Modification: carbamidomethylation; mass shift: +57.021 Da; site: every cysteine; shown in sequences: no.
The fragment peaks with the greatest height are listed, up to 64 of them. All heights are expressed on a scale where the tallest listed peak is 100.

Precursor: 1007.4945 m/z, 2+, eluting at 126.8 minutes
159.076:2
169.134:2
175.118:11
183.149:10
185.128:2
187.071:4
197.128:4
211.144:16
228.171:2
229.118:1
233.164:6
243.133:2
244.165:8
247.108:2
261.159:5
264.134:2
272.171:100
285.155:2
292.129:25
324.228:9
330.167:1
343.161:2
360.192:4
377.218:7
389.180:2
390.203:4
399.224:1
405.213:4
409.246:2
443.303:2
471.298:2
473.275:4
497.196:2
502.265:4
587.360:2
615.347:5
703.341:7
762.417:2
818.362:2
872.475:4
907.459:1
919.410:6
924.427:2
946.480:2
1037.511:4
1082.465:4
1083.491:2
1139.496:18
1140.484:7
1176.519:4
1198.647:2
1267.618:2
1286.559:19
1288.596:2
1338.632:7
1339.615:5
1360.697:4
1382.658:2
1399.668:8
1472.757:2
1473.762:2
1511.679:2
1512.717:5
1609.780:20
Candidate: AGYLPLLFGYTDTSQDPR (very high)
Bonds covered: 12 of 17; From protein: Phosphonate monoester hydrolase, putative (SPOA0390, Q5LKJ1); Protein's organism: Ruegeria pomeroyi
Peak labels: 175.118 = y1 | 183.149 = int(LP-CO) | 211.144 = int(LP) | 264.134 = a3 | 272.171 = y2 | 292.129 = b3 | 324.228 = int(LPL) | 377.218 = a4 | 405.213 = b4 | 471.298 = int(PLLF) | 502.265 = b5 | 615.347 = b6 | 703.341 = y6 | 818.362 = y7 | 919.410 = y8 | 1082.465 = y9 | 1139.496 = y10 | 1286.559 = y11 | 1512.717 = y13 | 1609.780 = y14
Probably co-isolated: LFELEDTELDFTDDALK/2 at m/z 1007.48, with 261.159 = b2 | 390.203 = b3 | 924.427 = y8 | 1037.511 = y9 | 1511.679 = y13

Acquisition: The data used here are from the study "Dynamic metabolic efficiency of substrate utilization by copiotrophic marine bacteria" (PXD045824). The study covers Alteromonas macleodii and Ruegeria pomeroyi DSS-3. Sample conditions: strain: DSS-3; material: cells; medium: acetate. The enzyme used for digestion was trypsin. Instrument = Orbitrap Fusion.